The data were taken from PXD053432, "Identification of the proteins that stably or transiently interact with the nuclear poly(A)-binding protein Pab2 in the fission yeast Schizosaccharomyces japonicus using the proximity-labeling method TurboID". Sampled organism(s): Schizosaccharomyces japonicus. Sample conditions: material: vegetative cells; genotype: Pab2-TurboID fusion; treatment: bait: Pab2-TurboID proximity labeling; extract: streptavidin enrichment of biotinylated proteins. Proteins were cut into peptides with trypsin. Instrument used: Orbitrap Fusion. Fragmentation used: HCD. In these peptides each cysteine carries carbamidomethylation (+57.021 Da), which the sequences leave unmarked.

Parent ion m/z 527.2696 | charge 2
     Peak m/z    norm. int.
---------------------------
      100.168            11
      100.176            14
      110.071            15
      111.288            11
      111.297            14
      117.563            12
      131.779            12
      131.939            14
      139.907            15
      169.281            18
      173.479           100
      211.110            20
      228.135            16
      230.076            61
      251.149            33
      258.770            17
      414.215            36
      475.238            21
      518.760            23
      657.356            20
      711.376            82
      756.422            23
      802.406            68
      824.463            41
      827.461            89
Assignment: DNLNAELHK [0.90]
PTMs: none
Theoretical neutral mass: 1052.5251 Da
Precursor error: -0.4 ppm
Backbone bonds with an ion: 2 of 8
Measured neutral mass: 1052.525 Da
Stretches of unproven order: D1-N2, N4-K9
Peak identities: 711.376 = y6 | 824.463 = y7 | 230.076 = b2 | 518.760 = precursor-NH3++ | 110.071 = imm. H